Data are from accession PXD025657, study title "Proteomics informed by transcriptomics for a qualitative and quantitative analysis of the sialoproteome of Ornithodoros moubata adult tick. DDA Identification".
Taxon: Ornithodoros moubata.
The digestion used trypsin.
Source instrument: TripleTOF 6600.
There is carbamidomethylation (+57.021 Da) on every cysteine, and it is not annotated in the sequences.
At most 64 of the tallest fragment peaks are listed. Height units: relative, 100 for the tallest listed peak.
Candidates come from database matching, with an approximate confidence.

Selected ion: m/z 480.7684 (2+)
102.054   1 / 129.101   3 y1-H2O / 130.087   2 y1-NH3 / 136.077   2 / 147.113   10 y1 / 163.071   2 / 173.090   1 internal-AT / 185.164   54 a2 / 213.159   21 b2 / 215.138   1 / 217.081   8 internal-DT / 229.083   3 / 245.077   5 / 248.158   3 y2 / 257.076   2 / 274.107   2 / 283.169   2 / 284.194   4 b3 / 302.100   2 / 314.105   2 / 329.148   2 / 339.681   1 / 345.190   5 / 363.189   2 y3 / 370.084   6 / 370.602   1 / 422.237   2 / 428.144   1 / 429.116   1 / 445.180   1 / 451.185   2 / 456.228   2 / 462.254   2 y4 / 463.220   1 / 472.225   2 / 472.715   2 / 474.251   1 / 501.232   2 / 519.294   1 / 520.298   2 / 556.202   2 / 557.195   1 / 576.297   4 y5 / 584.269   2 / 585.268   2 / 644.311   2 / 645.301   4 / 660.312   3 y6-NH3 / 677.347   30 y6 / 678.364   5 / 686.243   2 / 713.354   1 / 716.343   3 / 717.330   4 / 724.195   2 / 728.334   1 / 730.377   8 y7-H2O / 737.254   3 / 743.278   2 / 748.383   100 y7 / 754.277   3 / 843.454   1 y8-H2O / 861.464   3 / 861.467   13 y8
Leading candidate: VIATNVDTK
Est. probability: 99%
Modifications: none | Explained intensity: 73% | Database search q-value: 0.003 | Source protein: 5'-nucleotidase (M9WFX8) | Position in protein: 154-162 | Protein's organism: Ornithodoros moubata | Order not shown by the fragments: none